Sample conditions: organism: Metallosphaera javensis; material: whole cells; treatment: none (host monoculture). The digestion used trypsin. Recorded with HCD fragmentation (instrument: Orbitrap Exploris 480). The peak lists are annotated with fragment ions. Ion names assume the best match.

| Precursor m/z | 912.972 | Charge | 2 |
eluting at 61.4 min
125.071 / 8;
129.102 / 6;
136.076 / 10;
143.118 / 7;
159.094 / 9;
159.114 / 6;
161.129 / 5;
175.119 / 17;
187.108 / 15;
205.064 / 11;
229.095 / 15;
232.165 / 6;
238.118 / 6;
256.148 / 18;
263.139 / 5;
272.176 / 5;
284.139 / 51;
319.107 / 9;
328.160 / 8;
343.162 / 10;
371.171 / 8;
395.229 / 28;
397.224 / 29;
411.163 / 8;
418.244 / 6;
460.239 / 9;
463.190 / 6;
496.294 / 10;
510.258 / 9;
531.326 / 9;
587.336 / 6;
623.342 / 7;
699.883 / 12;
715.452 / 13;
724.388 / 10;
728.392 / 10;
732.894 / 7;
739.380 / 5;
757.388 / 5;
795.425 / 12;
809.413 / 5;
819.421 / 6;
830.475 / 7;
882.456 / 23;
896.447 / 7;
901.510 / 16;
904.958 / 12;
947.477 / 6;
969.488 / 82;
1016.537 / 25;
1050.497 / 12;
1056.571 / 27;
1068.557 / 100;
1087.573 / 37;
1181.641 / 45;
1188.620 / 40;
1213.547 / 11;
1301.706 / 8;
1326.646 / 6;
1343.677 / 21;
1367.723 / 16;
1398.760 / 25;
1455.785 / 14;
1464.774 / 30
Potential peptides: unassigned